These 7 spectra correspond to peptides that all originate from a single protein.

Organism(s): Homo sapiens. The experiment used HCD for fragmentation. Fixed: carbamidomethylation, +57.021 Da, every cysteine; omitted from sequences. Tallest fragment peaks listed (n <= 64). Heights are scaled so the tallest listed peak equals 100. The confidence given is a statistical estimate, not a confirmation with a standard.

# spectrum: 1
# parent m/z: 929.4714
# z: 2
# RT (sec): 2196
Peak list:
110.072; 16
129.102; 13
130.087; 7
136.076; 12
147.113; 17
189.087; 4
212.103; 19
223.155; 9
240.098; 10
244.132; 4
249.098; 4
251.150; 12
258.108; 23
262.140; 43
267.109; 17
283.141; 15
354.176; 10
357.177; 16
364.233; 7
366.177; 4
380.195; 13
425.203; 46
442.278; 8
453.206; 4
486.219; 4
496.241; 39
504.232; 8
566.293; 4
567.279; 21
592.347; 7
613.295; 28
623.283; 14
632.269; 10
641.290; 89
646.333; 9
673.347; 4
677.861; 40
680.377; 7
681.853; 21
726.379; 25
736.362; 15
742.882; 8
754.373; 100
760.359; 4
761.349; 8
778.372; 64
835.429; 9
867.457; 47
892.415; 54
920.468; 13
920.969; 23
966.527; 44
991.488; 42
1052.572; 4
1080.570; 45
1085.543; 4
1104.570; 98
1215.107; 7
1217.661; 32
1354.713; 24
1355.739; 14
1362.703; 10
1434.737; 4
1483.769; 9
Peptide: STSVEHIIVNPNAAYDK, 99%
Ion assignments: 110.072 (immonium H); 129.102 (y(1)-H2O); 130.087 (y(1)-NH3); 136.076 (immonium Y); 147.113 (y(1)); 189.087 (b(2)); 212.103 (int(NP)); 223.155 (int(HI-CO)); 244.132 (y(2)-H2O); 249.098 (int(EH-H2O)); 251.150 (int(HI)); 258.108 (b(3)-H2O); 262.140 (y(2)); 267.109 (int(EH)); 283.141 (int(PNA)); 354.176 (int(PNAA)); 357.177 (b(4)-H2O); 364.233 (int(HII)); 366.177 (int(VEH)); 380.195 (int(EHI)); 425.203 (y(3)); 453.206 (int(SVEH)); 486.219 (b(5)-H2O); 496.241 (y(4)); 504.232 (b(5)); 567.279 (y(5)); 613.295 (a(6)); 623.283 (b(6)-H2O); 632.269 (int(PNAAYD)); 641.290 (b(6)); 646.333 (b(12)++); 673.347 (b(13)-NH3++); 677.861 (y(12)++); 681.853 (b(13)++); 726.379 (a(7)); 736.362 (b(7)-H2O); 754.373 (b(7)); 760.359 (y(7)-H2O); 761.349 (y(7)-NH3); 778.372 (y(7)); 835.429 (y(15)++); 867.457 (b(8)); 892.415 (y(8)); 920.468 (precursor-H2O++); 920.969 (precursor-H2O++ iso1); 966.527 (b(9)); 991.488 (y(9)); 1052.572 (a(10)); 1080.570 (b(10)); 1104.570 (y(10)); 1217.661 (y(11)); 1354.713 (y(12)); 1362.703 (b(13)); 1483.769 (y(13))

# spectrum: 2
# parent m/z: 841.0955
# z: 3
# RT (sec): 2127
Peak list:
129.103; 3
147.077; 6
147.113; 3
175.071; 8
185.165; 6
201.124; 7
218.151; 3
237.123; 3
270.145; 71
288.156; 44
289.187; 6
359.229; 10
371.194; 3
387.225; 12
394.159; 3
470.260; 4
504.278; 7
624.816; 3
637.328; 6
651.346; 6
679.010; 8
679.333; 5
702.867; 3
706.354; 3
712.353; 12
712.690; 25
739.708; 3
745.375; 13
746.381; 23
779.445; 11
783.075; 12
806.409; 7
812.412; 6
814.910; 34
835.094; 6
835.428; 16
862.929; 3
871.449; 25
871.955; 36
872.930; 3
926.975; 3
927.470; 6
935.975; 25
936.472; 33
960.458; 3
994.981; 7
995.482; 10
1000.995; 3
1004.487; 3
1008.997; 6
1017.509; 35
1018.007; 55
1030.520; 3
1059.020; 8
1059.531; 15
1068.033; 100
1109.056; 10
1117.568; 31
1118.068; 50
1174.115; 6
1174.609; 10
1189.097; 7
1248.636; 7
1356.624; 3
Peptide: SSLVTYELHSRPEQDKFSQAAK, 99%
Ion assignments: 129.103 (y(1)-H2O); 147.077 (a(2)); 147.113 (y(1)); 175.071 (b(2)); 201.124 (y(2)-NH3); 218.151 (y(2)); 270.145 (b(3)-H2O); 288.156 (b(3)); 289.187 (y(3)); 359.229 (a(4)); 387.225 (b(4)); 394.159 (int(TYE)); 470.260 (b(5)-H2O); 504.278 (y(5)); 624.816 (y(11)++); 637.328 (b(11)++); 651.346 (b(6)); 702.867 (y(12)++); 745.375 (y(19)+++); 746.381 (y(13)++); 779.445 (y(7)); 783.075 (y(20)+++); 806.409 (y(14)-NH3++); 814.910 (y(14)++); 835.094 (precursor-H2O+++); 835.428 (precursor-NH3+++); 862.929 (b(15)-H2O++); 871.449 (y(15)++); 871.955 (y(15)++ iso1); 926.975 (b(16)-H2O++); 927.470 (b(16)-NH3++); 935.975 (b(16)++); 936.472 (b(16)++ iso1); 1000.995 (b(17)-NH3++); 1008.997 (y(17)-NH3++); 1017.509 (y(17)++); 1018.007 (y(17)++ iso1); 1030.520 (b(9)); 1059.020 (y(18)-H2O++); 1059.531 (y(18)-NH3++); 1068.033 (y(18)++); 1109.056 (y(19)-NH3++); 1117.568 (b(10)); 1174.115 (y(20)++); 1174.609 (y(20)++ iso1); 1248.636 (y(11))

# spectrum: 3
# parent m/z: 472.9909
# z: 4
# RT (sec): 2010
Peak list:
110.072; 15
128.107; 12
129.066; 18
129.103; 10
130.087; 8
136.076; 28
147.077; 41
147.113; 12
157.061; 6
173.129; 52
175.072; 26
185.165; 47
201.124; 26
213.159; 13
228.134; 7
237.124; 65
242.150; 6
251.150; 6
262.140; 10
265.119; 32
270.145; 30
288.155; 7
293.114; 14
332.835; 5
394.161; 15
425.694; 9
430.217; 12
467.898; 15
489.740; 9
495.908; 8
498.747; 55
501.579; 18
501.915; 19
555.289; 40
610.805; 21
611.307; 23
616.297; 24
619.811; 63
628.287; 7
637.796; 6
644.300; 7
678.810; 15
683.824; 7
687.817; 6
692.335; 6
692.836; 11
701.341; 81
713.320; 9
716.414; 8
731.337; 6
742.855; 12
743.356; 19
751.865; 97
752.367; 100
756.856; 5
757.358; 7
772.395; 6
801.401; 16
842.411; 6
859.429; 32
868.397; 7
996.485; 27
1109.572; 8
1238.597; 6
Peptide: SSLVTYELHSRPEQDK, 99%
Ion assignments: 110.072 (immonium H); 129.103 (y(1)-H2O); 130.087 (y(1)-NH3); 136.076 (immonium Y); 147.077 (a(2)); 147.113 (y(1)); 157.061 (b(2)-H2O); 173.129 (int(SL-CO)); 175.072 (b(2)); 185.165 (int(LV-CO)); 201.124 (int(SL)); 213.159 (int(LV)); 237.124 (int(TY-CO)); 251.150 (int(LH)); 262.140 (y(2)); 265.119 (int(TY)); 270.145 (b(3)-H2O); 288.155 (b(3)); 293.114 (int(YE)); 332.835 (y(8)+++); 394.161 (int(TYE)); 430.217 (y(7)++); 467.898 (y(11)+++); 489.740 (y(8)-H2O++); 498.747 (y(8)++); 501.579 (y(12)+++); 501.915 (y(12)+++ iso1); 555.289 (y(9)++); 610.805 (y(10)-H2O++); 611.307 (y(10)-H2O++ iso1); 616.297 (y(5)); 619.811 (y(10)++); 692.335 (y(11)-H2O++); 701.341 (y(11)++); 742.855 (y(12)-H2O++); 743.356 (y(12)-NH3++); 751.865 (y(12)++); 752.367 (y(12)++ iso1); 772.395 (y(6)); 801.401 (y(13)++); 859.429 (y(7)); 996.485 (y(8)); 1109.572 (y(9))

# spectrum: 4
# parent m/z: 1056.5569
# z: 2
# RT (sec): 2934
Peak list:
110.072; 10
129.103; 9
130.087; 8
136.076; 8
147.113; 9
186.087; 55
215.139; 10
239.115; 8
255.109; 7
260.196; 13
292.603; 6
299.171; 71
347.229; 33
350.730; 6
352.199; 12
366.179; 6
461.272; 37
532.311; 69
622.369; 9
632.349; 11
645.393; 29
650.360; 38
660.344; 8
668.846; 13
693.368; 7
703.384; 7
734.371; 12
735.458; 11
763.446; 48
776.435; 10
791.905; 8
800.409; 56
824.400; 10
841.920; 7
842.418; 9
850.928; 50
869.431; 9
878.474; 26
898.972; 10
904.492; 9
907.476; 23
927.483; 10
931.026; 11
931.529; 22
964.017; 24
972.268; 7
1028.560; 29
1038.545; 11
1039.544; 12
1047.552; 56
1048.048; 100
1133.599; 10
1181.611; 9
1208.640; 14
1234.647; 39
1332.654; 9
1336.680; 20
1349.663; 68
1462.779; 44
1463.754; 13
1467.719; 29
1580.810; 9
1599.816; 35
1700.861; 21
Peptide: GQLLTHLDTTQQMIANSLK, 99%
Ion assignments: 110.072 (immonium H); 129.103 (y(1)-H2O); 130.087 (y(1)-NH3); 147.113 (y(1)); 186.087 (b(2)); 215.139 (int(LT)); 239.115 (int(TH)); 260.196 (y(2)); 299.171 (b(3)); 347.229 (y(3)); 352.199 (int(LTH)); 366.179 (int(HLD)); 461.272 (y(4)); 532.311 (y(5)); 622.369 (a(6)); 632.349 (b(6)-H2O); 645.393 (y(6)); 650.360 (b(6)); 668.846 (b(12)++); 734.371 (b(13)++); 763.446 (b(7)); 776.435 (y(7)); 791.905 (y(14)-NH3++); 800.409 (y(14)++); 842.418 (y(15)-NH3++); 850.928 (y(15)++); 878.474 (b(8)); 898.972 (y(16)-NH3++); 904.492 (y(8)); 907.476 (y(16)++); 964.017 (y(17)++); 1047.552 (precursor-H2O++); 1048.048 (precursor-NH3++); 1133.599 (y(10)); 1234.647 (y(11)); 1332.654 (y(12)-NH3); 1336.680 (b(12)); 1349.663 (y(12)); 1467.719 (b(13)); 1580.810 (b(14)); 1599.816 (y(14)); 1700.861 (y(15))

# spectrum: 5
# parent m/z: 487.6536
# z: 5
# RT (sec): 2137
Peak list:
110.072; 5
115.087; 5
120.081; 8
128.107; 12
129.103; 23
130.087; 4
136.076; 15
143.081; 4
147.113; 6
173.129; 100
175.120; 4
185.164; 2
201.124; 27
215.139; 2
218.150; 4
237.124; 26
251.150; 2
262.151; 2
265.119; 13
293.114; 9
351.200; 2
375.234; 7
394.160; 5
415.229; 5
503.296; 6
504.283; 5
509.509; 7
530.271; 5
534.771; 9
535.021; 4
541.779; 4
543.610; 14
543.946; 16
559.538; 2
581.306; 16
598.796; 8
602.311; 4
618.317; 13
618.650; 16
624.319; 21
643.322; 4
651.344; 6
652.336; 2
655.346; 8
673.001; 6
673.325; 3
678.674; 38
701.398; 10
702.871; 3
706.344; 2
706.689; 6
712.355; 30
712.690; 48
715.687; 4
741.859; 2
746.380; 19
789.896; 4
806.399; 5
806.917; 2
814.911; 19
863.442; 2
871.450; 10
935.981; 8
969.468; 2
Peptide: SLVTYELHSRPEQDKFSQAAK, 99%
Ion assignments: 110.072 (immonium H); 115.087 (int(AA-CO)); 120.081 (immonium F); 129.103 (y(1)-H2O); 130.087 (y(1)-NH3); 136.076 (immonium Y); 143.081 (int(AA)); 147.113 (y(1)); 173.129 (a(2)); 201.124 (b(2)); 218.150 (y(2)); 237.124 (int(TY-CO)); 251.150 (int(LH)); 265.119 (int(TY)); 293.114 (int(YE)); 394.160 (int(TYE)); 504.283 (y(5)); 543.610 (y(14)+++); 543.946 (y(14)+++ iso1); 581.306 (y(15)+++); 624.319 (y(16)+++); 651.344 (y(6)); 678.674 (y(17)+++); 702.871 (y(12)++); 712.355 (y(18)+++); 712.690 (y(18)+++ iso1); 746.380 (y(13)++); 806.399 (y(14)-NH3++); 814.911 (y(14)++); 871.450 (y(15)++); 935.981 (y(16)++)

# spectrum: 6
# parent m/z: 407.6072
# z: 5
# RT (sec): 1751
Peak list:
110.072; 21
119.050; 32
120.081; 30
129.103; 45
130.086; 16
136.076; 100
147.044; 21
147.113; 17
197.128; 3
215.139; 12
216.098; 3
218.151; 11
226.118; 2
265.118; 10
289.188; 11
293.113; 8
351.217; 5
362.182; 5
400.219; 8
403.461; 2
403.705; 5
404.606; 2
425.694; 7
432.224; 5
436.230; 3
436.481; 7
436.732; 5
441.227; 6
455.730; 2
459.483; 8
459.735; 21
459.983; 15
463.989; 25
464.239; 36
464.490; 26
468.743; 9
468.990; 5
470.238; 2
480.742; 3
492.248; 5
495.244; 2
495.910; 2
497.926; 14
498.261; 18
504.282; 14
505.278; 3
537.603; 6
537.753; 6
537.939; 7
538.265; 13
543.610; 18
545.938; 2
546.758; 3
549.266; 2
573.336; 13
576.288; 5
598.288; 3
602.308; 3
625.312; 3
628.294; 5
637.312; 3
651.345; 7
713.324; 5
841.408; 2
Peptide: YELHSRPEQDKFSQAAK, 99%
Ion assignments: 110.072 (immonium H); 120.081 (immonium F); 129.103 (y(1)-H2O); 130.086 (y(1)-NH3); 136.076 (immonium Y); 147.113 (y(1)); 216.098 (int(SQ)); 218.151 (y(2)); 265.118 (a(2)); 289.188 (y(3)); 293.113 (b(2)); 400.219 (y(4)-NH3); 470.238 (int(SRPE)); 497.926 (y(13)+++); 498.261 (y(13)+++ iso1); 504.282 (y(5)); 543.610 (y(14)+++); 576.288 (y(10)++); 598.288 (int(PEQDK)); 628.294 (b(10)++); 651.345 (y(6))

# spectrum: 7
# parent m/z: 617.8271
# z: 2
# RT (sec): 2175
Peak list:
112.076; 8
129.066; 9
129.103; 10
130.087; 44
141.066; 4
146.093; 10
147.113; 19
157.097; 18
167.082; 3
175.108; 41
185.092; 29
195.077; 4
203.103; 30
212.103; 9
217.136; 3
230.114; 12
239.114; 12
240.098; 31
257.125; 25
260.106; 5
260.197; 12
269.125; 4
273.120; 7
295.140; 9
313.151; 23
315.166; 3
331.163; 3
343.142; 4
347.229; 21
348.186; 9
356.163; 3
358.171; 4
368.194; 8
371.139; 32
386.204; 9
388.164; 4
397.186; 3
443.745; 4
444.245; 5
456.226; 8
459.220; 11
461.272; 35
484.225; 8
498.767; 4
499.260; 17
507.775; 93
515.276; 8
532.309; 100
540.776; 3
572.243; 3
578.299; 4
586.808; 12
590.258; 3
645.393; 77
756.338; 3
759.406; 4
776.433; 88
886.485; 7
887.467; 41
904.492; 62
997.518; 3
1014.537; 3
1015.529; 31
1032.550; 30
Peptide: TTQQMIANSLK, 99%
Ion assignments: 129.103 (y(1)-H2O); 130.087 (y(1)-NH3); 147.113 (y(1)); 175.108 (a(2)); 185.092 (b(2)-H2O); 203.103 (b(2)); 212.103 (int(TQ-H2O)); 230.114 (int(TQ)); 257.125 (int(QQ)); 260.106 (int(QM)); 260.197 (y(2)); 273.120 (int(ANS)); 313.151 (b(3)-H2O); 315.166 (int(NSL)); 331.163 (b(3)); 347.229 (y(3)); 358.171 (int(TQQ)); 386.204 (int(IANS)); 388.164 (int(QQM)); 443.745 (y(8)-H2O++); 444.245 (y(4)-NH3); 459.220 (b(4)); 461.272 (y(4)); 507.775 (y(9)-H2O++); 532.309 (y(5)); 590.258 (b(5)); 645.393 (y(6)); 759.406 (y(7)-NH3); 776.433 (y(7)); 886.485 (y(8)-H2O); 887.467 (y(8)-NH3); 904.492 (y(8)); 1014.537 (y(9)-H2O); 1015.529 (y(9)-NH3); 1032.550 (y(9))

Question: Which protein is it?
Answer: Dynactin subunit 2 (DCTN2, Q13561).

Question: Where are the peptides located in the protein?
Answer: STSVEHIIVNPNAAYDK (40-56), SSLVTYELHSRPEQDK (202-217), SSLVTYELHSRPEQDKFSQAAK (202-223), SLVTYELHSRPEQDKFSQAAK (203-223), YELHSRPEQDKFSQAAK (207-223), GQLLTHLDTTQQMIANSLK (347-365), TTQQMIANSLK (355-365).

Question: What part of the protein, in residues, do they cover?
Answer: The peptides include 58 of the 401 residues of the protein (14%).